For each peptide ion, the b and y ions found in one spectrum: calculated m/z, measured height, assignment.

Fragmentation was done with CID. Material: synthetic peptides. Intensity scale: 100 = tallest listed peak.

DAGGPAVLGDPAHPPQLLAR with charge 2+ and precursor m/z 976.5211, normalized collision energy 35
469.204 3 b6
472.324 2 y4
550.322 6 y10(2+)
568.273 10 b7
636.346 2 y12(2+)
681.357 9 b8
692.888 3 y13(2+)
697.436 4 y6
738.378 3 b9
742.423 2 y14(2+)
777.941 2 y15(2+)
794.488 100 y7
826.468 5 y16(2+)
853.405 15 b10
854.978 7 y17(2+)
883.489 7 y18(2+)
919.008 33 y19(2+)
931.547 11 y8
1021.495 4 b12
1099.637 99 y10
1158.554 54 b13
1214.664 4 y11
1255.607 2 b14
1271.686 16 y12
1384.770 15 y13
1483.838 1 y14
1777.923 2 b19

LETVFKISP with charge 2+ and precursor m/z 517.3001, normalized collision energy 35
203.103 21 y2
243.134 52 b2
296.179 1 y5(2+)
316.187 4 y3
344.182 17 b3
396.237 4 y7(2+)
416.252 3 b7(2+)
443.250 26 b4
444.282 17 y4
459.768 32 b8(2+)
590.318 6 b5
591.350 60 y5
690.419 23 y6
718.413 7 b6
791.466 76 y7
831.497 43 b7
918.529 100 b8
920.509 3 y8

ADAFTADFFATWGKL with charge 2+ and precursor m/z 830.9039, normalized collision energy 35
258.108 6 b3
260.197 9 y2
317.218 45 y3
405.177 12 b4
411.729 4 y7(2+)
485.263 3 y8(2+)
503.298 79 y4
506.225 20 b5
577.262 25 b6
578.295 6 y10(2+)
604.345 100 y5
628.819 3 y11(2+)
675.382 66 y6
692.289 47 b7
702.353 23 y12(2+)
737.872 11 y13(2+)
765.357 60 b14(2+)
795.385 5 y14(2+)
822.451 62 y7
839.357 33 b8
969.519 49 y8
986.425 50 b9
1057.463 65 b10
1084.546 70 y9
1155.583 67 y10
1158.510 51 b11
1256.631 69 y11
1344.589 31 b12
1401.611 17 b13
1403.699 18 y12
1474.737 2 y13

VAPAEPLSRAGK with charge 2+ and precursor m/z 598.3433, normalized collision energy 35
429.246 2 y8(2+)
468.245 4 b5
513.291 100 y10(2+)
548.809 7 y11(2+)
565.298 1 b6
728.441 19 y7
857.484 3 y8
928.521 1 y9
1025.574 3 y10

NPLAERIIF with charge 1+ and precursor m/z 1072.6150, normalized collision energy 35
325.187 4 b3
392.254 1 y3
396.224 4 b4
525.267 17 b5
548.355 52 y4
677.398 2 y5
681.368 88 b6
748.435 18 y6
794.452 38 b7
861.519 61 y7
907.536 100 b8
958.572 24 y8

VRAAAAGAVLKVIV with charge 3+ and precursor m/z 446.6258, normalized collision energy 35
231.170 3 y2
286.213 1 y5(2+)
299.177 1 b7(2+)
334.696 14 b8(2+)
335.747 11 y6(2+)
371.265 2 y7(2+)
384.230 38 b9(2+)
398.251 1 b4
399.776 2 y8(2+)
458.334 11 y4
504.819 3 b11(2+)
540.325 2 b6
554.353 29 b12(2+)
571.418 33 y5
597.347 3 b7
610.896 100 b13(2+)
668.384 15 b8
670.486 8 y6
767.452 3 b9

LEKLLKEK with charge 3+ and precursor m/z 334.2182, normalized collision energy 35
147.113 8 y1
186.118 2 b3(2+)
202.629 1 y3(2+)
243.134 13 b2
259.171 4 y4(2+)
276.155 8 y2
299.202 2 b5(2+)
315.713 12 y5(2+)
363.250 3 b6(2+)
371.229 23 b3
379.760 49 y6(2+)
404.250 11 y3
427.771 13 b7(2+)
444.282 100 y7(2+)
484.313 3 b4
517.334 6 y4
597.397 1 b5
630.419 10 y5

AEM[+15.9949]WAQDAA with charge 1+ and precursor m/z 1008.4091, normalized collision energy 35
348.122 3 b3
475.215 2 y5
534.202 6 b4
605.239 22 b5
661.294 5 y6
733.297 22 b6
808.329 9 y7
848.324 33 b7
919.361 100 b8

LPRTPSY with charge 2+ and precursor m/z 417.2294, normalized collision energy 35
182.081 27 y1
211.144 3 b2
269.113 7 y2
283.176 4 b5(2+)
326.692 20 b6(2+)
360.687 100 y6(2+)
366.166 10 y3
367.245 4 b3
467.214 2 y4
468.293 11 b4
565.346 1 b5
623.315 16 y5
652.378 42 b6
720.367 38 y6

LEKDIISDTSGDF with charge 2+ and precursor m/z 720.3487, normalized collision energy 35
243.134 4 b2
281.113 6 y2
338.135 4 y3
356.716 4 b6(2+)
371.229 4 b3
425.167 15 y4
457.745 3 b8(2+)
486.256 14 b4
508.269 4 b9(2+)
526.214 26 y5
580.296 1 b11(2+)
599.340 58 b5
637.809 80 b12(2+)
641.241 23 y6
663.807 3 y12(2+)
712.424 100 b6
728.273 27 y7
799.456 35 b7
841.357 54 y8
914.483 34 b8
954.441 6 y9
1015.531 26 b9
1069.468 6 y10
1102.563 13 b10
1159.584 9 b11
1197.563 16 y11
1274.611 9 b12

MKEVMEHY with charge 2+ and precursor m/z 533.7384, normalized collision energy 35
182.081 4 y1
260.143 23 b2
310.151 2 b5(2+)
319.140 13 y2
389.185 21 b3
443.202 41 b7(2+)
448.183 9 y3
468.218 22 y7(2+)
488.254 13 b4
579.223 27 y4
619.294 7 b5
678.292 38 y5
748.337 8 b6
807.334 100 y6
885.396 11 b7
935.429 10 y7